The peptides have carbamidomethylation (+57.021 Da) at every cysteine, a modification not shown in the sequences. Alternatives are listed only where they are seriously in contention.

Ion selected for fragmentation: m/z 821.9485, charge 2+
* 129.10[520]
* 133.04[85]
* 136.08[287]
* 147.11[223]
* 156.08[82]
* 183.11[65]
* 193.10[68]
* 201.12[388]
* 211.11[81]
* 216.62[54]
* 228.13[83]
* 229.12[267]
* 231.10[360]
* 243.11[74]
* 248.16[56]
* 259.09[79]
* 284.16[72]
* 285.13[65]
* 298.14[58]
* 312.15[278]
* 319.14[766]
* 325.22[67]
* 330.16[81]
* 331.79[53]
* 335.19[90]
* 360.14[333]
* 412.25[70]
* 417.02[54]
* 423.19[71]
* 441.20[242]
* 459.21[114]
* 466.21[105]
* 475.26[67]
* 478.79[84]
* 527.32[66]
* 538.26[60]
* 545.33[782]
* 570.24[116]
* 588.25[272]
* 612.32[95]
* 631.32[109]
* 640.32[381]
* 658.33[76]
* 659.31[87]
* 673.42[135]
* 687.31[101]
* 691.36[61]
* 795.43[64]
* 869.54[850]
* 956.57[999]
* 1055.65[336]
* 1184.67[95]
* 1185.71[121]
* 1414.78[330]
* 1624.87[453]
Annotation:
  129.10 y1-H2O
  147.11 y1
  201.12 a2
  211.11 b2-H2O
  229.12 b2
  231.10 TE internal
  248.16 y2
  259.09 EE internal
  284.16 VSP internal
  312.15 b3-H2O
  325.22 PVK internal
  330.16 b3
  335.19 y3
  360.14 TEE internal
  412.25 SPVK internal
  441.20 b4-H2O
  459.21 b4
  478.79 y9++
  527.32 y5-H2O
  545.33 y5
  570.24 b5-H2O
  588.25 b5
  673.42 y6
  687.31 b6
  869.54 y8
  956.57 y9
  1055.65 y10
  1184.67 y11
  1414.78 y13
Best match: EVTEEVSPVKPLSTK
ID confidence: 99%
Modified residues: none | Molecular formula: C72H123N17O26 | Calculated mass: 1641.8825 Da | Error: -0.0 ppm | Bonds covered: 11 of 14 | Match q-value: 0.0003 | From protein: Ars2/serrate-like protein (NEMVEDRAFT_v1g239938, A7RQB5) | Position in protein: 647-661 | Observed mass: 1641.882 Da

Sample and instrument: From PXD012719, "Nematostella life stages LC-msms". Species of origin: Nematostella vectensis. Digestion of the proteins employed trypsin. Source instrument: Q Exactive. Processing: isotope clusters collapsed and converted to charge 1; other peaks left as measured.